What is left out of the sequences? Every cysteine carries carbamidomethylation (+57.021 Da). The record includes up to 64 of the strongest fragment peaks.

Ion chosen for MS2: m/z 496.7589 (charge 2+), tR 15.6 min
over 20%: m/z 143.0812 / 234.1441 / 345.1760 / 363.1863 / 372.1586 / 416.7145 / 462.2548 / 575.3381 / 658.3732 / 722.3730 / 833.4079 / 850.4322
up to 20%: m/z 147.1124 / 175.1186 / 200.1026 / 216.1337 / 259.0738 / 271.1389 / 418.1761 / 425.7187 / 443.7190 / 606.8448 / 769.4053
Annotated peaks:
147.1124,y1
234.1441,y2
363.1863,y3
462.2548,y4
575.3381,y5
722.3730,y6
850.4322,y7
425.7187,y7 2+
143.0812,b2
271.1389,b3
418.1761,b4
216.1337,y2-H2O
345.1760,y3-H2O
658.3732,y6-CH4SO
833.4079,y7-NH3
416.7145,y7-H2O 2+
200.1026,int(AQ)
Top candidate: AAQM(+15.99)IVESK [secure]
PTMs: oxidation on M4
Elemental formula: C41H73N11O15S
Calculated mass: 991.5008 Da
Matched intensity: 88%
Bonds covered: 7 of 8
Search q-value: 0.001

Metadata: The digest was prepared with trypsin. The mass spectrometer was Q Exactive HF.